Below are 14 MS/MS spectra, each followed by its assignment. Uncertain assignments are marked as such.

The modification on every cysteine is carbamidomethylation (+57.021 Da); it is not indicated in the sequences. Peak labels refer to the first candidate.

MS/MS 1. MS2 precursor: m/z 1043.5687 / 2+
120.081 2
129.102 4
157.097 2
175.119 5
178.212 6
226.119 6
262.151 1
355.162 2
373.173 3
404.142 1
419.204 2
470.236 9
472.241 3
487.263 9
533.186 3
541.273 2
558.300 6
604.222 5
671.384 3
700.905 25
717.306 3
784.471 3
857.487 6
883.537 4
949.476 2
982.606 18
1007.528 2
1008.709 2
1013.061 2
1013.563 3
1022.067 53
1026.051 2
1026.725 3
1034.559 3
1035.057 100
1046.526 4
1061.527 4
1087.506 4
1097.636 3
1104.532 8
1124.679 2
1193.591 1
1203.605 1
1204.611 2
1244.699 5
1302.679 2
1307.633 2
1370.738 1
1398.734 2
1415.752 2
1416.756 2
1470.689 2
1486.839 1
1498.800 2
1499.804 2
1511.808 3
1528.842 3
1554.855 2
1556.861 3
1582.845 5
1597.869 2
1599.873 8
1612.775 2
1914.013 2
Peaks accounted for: 120.081 (immonium F) | 175.119 (y1) | 262.151 (y2) | 419.204 (int DRF) | 470.236 (y4-NH3) | 487.263 (y4) | 541.273 (y5-NH3) | 558.300 (y5) | 671.384 (y6) | 700.905 (y12^2+) | 784.471 (y7) | 857.487 (y15^2+) | 883.537 (y8) | 982.606 (y9) | 1034.559 (precursor-NH3^2+) | 1035.057 (precursor-NH3^2+ M+1) | 1097.636 (y10) | 1244.699 (y11) | 1498.800 (y13-NH3) | 1499.804 (y13-NH3 M+1) | 1597.869 (y14-NH3)
Call: [Acetyl]-LSEVVDRFDVVLLAPQSR with an M+1 precursor [99%]

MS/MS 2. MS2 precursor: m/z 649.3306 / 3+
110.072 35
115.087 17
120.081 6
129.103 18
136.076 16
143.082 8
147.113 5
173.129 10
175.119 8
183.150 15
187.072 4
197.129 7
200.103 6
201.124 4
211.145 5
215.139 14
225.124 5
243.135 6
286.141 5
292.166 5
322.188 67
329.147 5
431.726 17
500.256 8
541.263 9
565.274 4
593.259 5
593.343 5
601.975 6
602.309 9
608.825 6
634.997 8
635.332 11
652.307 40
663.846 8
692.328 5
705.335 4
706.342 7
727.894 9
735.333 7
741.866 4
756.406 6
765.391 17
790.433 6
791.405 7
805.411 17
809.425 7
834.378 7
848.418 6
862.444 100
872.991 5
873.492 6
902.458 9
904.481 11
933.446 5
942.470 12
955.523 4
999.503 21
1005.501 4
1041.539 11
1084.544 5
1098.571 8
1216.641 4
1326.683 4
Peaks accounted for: 110.072 (immonium H) | 120.081 (immonium F) | 136.076 (immonium Y) | 173.129 (int IS-CO) | 175.119 (y1) | 183.150 (int PI-CO) | 187.072 (int GE) | 201.124 (int IS) | 211.145 (int PI) | 292.166 (int YK) | 322.188 (y2) | 431.726 (y7^2+) | 500.256 (y8^2+) | 541.263 (int PISQD) | 565.274 (y4) | 601.975 (y15^3+) | 602.309 (y15^3+ M+1) | 652.307 (y5) | 663.846 (y11^2+) | 727.894 (y12^2+) | 765.391 (y6) | 809.425 (y13^2+) | 862.444 (y7) | 902.458 (y15^2+) | 999.503 (y8) | 1098.571 (y9) | 1326.683 (y11)
Call: [Acetyl]-VGEYKDIVHPISQDFR with an M+1 precursor [99%]

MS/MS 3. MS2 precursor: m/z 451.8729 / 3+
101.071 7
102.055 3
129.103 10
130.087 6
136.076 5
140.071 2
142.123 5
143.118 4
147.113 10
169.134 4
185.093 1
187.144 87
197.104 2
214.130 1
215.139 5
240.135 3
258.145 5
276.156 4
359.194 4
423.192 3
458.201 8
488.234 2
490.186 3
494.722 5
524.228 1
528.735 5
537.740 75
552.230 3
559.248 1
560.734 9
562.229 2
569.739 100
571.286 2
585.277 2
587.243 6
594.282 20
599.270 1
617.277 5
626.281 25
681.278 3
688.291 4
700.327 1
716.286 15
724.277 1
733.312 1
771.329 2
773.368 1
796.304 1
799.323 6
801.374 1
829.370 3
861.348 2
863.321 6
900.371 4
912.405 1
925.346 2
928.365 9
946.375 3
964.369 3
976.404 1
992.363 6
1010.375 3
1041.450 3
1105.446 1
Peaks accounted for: 102.055 (immonium E) | 129.103 (y1-H2O) | 130.087 (y1-NH3) | 147.113 (y1) | 187.144 (a2) | 214.130 (int GR) | 215.139 (b2) | 258.145 (y2-H2O) | 276.156 (y2) | 359.194 (y3-CH4SO) | 423.192 (y3) | 458.201 (int GRED) | 488.234 (y4-CH4SO) | 537.740 (y9-CH4SO^2+) | 552.230 (y4) | 560.734 (y9-H2O^2+) | 569.739 (y9^2+) | 594.282 (y10-CH4SO^2+) | 617.277 (y10-H2O^2+) | 626.281 (y10^2+) | 681.278 (y5) | 796.304 (y6) | 801.374 (b7) | 861.348 (y7-CH4SO) | 912.405 (b8-H2O) | 925.346 (y7)
Call: TIGREDEEM[Oxidation]EK with an M+1 precursor [99%]

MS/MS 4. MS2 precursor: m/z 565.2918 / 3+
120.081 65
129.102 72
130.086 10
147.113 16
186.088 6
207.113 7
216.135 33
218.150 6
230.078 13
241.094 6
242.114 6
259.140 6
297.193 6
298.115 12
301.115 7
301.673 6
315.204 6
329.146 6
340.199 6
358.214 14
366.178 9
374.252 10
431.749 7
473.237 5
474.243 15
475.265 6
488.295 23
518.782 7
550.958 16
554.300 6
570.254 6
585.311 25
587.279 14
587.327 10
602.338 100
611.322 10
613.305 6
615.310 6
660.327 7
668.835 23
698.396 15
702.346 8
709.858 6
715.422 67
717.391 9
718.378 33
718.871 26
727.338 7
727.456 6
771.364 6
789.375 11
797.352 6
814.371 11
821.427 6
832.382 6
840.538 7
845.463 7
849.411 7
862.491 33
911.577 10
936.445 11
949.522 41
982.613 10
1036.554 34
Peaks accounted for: 120.081 (immonium F) | 129.102 (y1-H2O) | 130.086 (y1-NH3) | 147.113 (y1) | 186.088 (int NA) | 230.078 (int DN) | 301.115 (int DNA) | 301.673 (y5^2+) | 329.146 (int VDN) | 358.214 (y6^2+) | 374.252 (y3) | 431.749 (y7^2+) | 475.265 (y8^2+) | 488.295 (y4) | 518.782 (y9^2+) | 554.300 (y10^2+) | 585.311 (y5-NH3) | 602.338 (y5) | 611.322 (y11^2+) | 668.835 (y12^2+) | 698.396 (y6-NH3) | 709.858 (y13-NH3^2+) | 715.422 (y6) | 845.463 (y7-NH3) | 862.491 (y7) | 949.522 (y8) | 1036.554 (y9)
Call: [Acetyl]-SKVDNASSFLNNARK with an M+1 precursor [50%]; alternatively [Acetyl]-SKVDN[Deamidated]ASSFLNNARK [40%]

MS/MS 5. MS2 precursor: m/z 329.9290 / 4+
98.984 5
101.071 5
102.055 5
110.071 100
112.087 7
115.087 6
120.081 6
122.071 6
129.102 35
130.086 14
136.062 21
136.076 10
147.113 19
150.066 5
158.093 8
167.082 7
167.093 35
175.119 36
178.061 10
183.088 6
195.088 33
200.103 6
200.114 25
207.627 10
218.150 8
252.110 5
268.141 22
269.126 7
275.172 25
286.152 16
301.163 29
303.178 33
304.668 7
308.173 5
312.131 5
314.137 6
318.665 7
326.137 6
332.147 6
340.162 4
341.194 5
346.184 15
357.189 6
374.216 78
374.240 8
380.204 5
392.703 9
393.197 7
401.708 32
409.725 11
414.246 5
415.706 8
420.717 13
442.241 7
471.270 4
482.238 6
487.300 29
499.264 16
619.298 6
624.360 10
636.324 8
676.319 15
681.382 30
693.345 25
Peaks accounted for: 101.071 (immonium Q) | 102.055 (immonium E) | 110.071 (immonium H) | 112.087 (immonium R-NH3) | 158.093 (y1-NH3) | 175.119 (y1) | 252.110 (int GHG) | 286.152 (y2-NH3) | 303.178 (y2) | 308.173 (int IGH) | 332.147 (int HGH) | 341.194 (y6^2+) | 357.189 (y3-NH3) | 374.216 (y3) | 409.725 (y7^2+) | 487.300 (y4) | 624.360 (y5) | 681.382 (y6)
Call: [Acetyl]-REIGHGHLAQR with an M+1 precursor [90%]

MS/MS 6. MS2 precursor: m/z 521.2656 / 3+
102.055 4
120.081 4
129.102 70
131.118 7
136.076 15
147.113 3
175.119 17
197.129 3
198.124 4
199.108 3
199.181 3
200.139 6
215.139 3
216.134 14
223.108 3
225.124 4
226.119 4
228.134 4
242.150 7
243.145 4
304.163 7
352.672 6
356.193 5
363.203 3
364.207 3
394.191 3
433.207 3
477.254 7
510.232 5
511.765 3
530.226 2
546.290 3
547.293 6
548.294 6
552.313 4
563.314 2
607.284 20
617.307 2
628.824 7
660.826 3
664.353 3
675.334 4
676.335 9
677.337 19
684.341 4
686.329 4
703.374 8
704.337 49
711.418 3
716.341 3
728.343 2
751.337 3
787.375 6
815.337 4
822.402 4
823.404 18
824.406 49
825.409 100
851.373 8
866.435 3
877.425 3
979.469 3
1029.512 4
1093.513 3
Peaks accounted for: 136.076 (immonium Y) | 175.119 (y1) | 225.124 (b2-NH3) | 242.150 (b2) | 352.672 (y6^2+) | 356.193 (b3) | 510.232 (y4) | 530.226 (int PPGYD) | 546.290 (b10-H2O^2+) | 607.284 (y5) | 628.824 (y11-CH4SO^2+) | 660.826 (y11^2+) | 686.329 (y6-H2O) | 704.337 (y6) | 711.418 (b6) | 716.341 (y12-NH3^2+) | 787.375 (y7-CH4SO) | 851.373 (y7) | 979.469 (y8) | 1029.512 (y9-CH4SO) | 1093.513 (y9)
Call: IQNINKM[Oxidation]PPGYDR [99%]

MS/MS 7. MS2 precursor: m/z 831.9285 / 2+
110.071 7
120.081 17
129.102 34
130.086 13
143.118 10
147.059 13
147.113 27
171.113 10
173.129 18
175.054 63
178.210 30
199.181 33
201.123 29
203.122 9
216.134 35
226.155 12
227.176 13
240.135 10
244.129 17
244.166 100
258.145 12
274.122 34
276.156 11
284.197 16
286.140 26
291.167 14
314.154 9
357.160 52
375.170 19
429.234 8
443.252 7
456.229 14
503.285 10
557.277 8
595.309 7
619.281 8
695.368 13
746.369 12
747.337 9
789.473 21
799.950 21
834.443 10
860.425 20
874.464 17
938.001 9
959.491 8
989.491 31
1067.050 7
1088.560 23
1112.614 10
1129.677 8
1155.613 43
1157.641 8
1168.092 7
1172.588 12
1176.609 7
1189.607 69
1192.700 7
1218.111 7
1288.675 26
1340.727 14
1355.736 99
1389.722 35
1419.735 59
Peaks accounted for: 129.102 (y1-H2O) | 130.086 (y1-NH3) | 147.113 (y1) | 258.145 (y2-H2O) | 276.156 (y2) | 503.285 (y4) | 595.309 (y10^2+) | 695.368 (y12^2+) | 746.369 (y6) | 874.464 (y7) | 989.491 (y8) | 1088.560 (y9) | 1172.588 (y10-NH3) | 1189.607 (y10) | 1288.675 (y11) | 1389.722 (y12)
Call: [Acetyl]-MVTVTVDKNENLEK with an M+1 precursor [99%]

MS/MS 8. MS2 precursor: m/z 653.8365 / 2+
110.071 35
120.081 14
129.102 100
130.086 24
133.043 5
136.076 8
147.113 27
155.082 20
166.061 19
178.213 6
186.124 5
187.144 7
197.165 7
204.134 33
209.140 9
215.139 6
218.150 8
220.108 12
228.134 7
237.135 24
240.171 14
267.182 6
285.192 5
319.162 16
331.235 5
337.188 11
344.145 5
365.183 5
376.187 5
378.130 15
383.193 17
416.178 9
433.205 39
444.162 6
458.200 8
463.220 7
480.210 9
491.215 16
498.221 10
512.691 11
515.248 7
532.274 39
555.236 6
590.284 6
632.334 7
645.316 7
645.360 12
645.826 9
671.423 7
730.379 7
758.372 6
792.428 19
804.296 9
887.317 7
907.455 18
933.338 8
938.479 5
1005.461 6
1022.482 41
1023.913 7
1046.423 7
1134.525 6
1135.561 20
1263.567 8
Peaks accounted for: nothing assigned
Call: none found

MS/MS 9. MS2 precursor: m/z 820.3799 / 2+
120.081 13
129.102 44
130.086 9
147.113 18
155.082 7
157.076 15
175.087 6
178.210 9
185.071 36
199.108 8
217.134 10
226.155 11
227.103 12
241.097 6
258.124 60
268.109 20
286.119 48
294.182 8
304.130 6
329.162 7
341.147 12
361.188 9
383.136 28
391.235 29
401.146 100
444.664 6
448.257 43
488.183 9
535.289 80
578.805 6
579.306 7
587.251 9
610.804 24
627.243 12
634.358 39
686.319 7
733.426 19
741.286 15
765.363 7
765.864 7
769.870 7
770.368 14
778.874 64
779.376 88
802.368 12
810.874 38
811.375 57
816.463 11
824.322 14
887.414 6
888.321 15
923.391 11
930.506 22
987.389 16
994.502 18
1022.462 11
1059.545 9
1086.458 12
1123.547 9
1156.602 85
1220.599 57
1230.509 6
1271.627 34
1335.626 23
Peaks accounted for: 120.081 (immonium F) | 129.102 (y1-H2O) | 130.086 (y1-NH3) | 147.113 (y1) | 155.082 (int GP) | 175.087 (a1) | 199.108 (int PE-CO) | 227.103 (int PE) | 286.119 (b2-H2O) | 294.182 (y2) | 304.130 (b2) | 341.147 (int PEN) | 391.235 (y3) | 401.146 (b3-H2O) | 448.257 (y4) | 488.183 (int PENM[Oxidation]) | 535.289 (y5) | 578.805 (y11-CH4SO^2+) | 579.306 (y11-CH4SO^2+ M+1) | 587.251 (int PENM[Oxidation]V) | 610.804 (y11^2+) | 627.243 (b5-H2O) | 634.358 (y6) | 686.319 (int PENM[Oxidation]VV) | 733.426 (y7) | 741.286 (b6-H2O) | 810.874 (precursor-H2O^2+) | 811.375 (precursor-H2O^2+ M+1) | 816.463 (y8-CH4SO) | 888.321 (b7-H2O) | 930.506 (y9-CH4SO) | 987.389 (b8-H2O) | 994.502 (y9) | 1059.545 (y10-CH4SO) | 1086.458 (b9-H2O) | 1123.547 (y10) | 1156.602 (y11-CH4SO) | 1220.599 (y11) | 1230.509 (b11-H2O) | 1271.627 (y12-CH4SO) | 1335.626 (y12)
Call: W[Oxidation]TDPENM[Oxidation]VVSGPFK with an M+1 precursor [99%]

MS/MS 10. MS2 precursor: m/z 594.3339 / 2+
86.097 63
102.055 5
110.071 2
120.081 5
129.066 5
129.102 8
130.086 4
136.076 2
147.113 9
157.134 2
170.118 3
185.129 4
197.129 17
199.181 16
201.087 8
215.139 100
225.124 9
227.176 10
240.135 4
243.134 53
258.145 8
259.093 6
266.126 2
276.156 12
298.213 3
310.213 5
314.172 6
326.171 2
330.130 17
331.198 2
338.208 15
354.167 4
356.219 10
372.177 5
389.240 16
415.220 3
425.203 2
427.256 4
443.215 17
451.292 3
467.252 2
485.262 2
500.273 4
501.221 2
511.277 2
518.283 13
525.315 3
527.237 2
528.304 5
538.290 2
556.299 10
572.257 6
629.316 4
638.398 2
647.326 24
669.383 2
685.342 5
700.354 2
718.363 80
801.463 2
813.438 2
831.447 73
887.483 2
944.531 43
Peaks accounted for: 86.097 (immonium L/I) | 102.055 (a1) | 129.102 (y1-H2O) | 130.086 (y1-NH3) | 147.113 (y1) | 157.134 (int IA-CO) | 185.129 (int IA) | 199.181 (int LL-CO) | 201.087 (int AE) | 215.139 (a2) | 225.124 (b2-H2O) | 227.176 (int LL) | 243.134 (b2) | 258.145 (y2-H2O) | 259.093 (int EE) | 276.156 (y2) | 298.213 (int LIA) | 314.172 (int IAE) | 330.130 (int AEE) | 338.208 (b3-H2O) | 354.167 (int EEI-H2O) | 356.219 (b3) | 372.177 (int EEI) | 389.240 (y3) | 427.256 (int LIAE) | 443.215 (int IAEE) | 451.292 (b4-H2O) | 500.273 (y4-H2O) | 501.221 (int EEIE) | 518.283 (y4) | 629.316 (y5-H2O) | 647.326 (y5) | 669.383 (b6) | 700.354 (y6-H2O) | 718.363 (y6) | 813.438 (y7-H2O) | 831.447 (y7) | 944.531 (y8)
Call: [Acetyl]-SLLIAEEIEK with an M+1 precursor [99%]

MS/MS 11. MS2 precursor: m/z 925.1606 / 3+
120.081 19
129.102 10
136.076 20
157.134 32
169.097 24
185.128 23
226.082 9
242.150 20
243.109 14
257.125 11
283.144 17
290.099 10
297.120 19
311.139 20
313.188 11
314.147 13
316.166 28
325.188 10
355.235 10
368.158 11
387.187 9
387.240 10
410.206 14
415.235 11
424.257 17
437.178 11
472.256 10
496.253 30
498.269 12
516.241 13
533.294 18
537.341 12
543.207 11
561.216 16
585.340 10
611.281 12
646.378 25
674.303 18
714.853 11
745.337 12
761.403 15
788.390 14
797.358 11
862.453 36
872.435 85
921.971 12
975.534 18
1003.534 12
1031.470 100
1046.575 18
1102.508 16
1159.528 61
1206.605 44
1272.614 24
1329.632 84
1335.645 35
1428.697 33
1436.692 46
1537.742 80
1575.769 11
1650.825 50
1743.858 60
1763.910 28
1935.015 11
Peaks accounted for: 129.102 (y1-H2O) | 157.134 (a2) | 185.128 (b2) | 242.150 (int IAG) | 257.125 (int NAA) | 313.188 (b3) | 314.147 (int QNA) | 355.235 (int IAGL) | 387.187 (y3-H2O) | 410.206 (b4-NH3) | 498.269 (b5) | 533.294 (y4) | 646.378 (y5) | 761.403 (y6) | 862.453 (y7) | 975.534 (y8) | 1046.575 (y9) | 1206.605 (y10) | 1335.645 (y11) | 1436.692 (y12) | 1537.742 (y13) | 1650.825 (y14) | 1763.910 (y15)
Call: ALQNAASIAGLLLTTECAITDIKEEK [99%]

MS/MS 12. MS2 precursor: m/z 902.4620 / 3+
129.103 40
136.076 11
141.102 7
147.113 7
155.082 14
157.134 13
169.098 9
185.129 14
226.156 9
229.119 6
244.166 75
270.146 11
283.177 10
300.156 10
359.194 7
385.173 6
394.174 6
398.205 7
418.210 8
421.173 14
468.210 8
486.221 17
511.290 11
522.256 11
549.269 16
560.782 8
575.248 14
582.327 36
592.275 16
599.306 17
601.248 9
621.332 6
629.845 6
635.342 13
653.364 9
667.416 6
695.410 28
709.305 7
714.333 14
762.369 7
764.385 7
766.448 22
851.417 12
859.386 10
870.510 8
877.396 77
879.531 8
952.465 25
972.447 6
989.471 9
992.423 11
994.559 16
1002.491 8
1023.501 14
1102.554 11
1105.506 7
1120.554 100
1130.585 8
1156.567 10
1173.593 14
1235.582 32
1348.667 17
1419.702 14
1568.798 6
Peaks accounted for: nothing assigned
Call: unknown

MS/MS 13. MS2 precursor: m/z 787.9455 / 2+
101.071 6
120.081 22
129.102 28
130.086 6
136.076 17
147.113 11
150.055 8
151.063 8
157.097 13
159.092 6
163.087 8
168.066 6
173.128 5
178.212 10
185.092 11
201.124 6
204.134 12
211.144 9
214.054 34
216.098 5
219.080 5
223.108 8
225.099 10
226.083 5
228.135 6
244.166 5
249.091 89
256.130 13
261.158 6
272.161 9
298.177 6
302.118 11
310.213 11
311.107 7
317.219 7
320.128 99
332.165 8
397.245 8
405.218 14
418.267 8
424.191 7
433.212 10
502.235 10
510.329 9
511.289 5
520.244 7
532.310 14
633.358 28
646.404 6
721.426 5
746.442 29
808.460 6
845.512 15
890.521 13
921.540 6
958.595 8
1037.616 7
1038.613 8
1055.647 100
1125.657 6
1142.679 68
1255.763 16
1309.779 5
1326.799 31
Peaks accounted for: 129.102 (y1-H2O) | 130.086 (y1-NH3) | 147.113 (y1) | 173.128 (int LS-CO) | 185.092 (b2-CH4SO) | 201.124 (int LS) | 204.134 (y2) | 211.144 (int PL) | 216.098 (int TN) | 219.080 (int M[Oxidation]A) | 249.091 (b2) | 256.130 (b3-CH4SO) | 272.161 (int ALS) | 298.177 (int LSP) | 302.118 (b3-H2O) | 310.213 (int PLV) | 317.219 (y3) | 320.128 (b3) | 332.165 (int M[Oxidation]AL) | 397.245 (int SPLV) | 405.218 (a4) | 418.267 (y4) | 433.212 (b4) | 502.235 (b5-H2O) | 520.244 (b5) | 532.310 (y5) | 633.358 (y6) | 746.442 (y7) | 845.512 (y8) | 958.595 (y9) | 1038.613 (y10-NH3) | 1055.647 (y10) | 1125.657 (y11-NH3) | 1142.679 (y11) | 1255.763 (y12) | 1309.779 (y13-NH3) | 1326.799 (y13)
Call: TM[Oxidation]ALSPLVLTNTLGK [99%]

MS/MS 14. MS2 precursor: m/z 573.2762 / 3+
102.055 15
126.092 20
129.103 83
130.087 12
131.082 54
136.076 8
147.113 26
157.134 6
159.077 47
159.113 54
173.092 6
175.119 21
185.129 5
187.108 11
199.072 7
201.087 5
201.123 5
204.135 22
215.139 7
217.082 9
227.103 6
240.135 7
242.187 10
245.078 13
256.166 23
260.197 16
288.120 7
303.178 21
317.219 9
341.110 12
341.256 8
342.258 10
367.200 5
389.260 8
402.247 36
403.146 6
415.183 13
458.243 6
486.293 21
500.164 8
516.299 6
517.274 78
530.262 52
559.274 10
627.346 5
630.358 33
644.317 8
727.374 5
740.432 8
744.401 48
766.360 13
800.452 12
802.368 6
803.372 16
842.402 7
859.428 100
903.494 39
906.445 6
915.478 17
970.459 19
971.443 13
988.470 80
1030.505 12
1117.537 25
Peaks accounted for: nothing assigned
Call: unidentified

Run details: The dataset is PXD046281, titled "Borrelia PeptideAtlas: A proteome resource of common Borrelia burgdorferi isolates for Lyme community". Sample source (organism): Borreliella burgdorferi.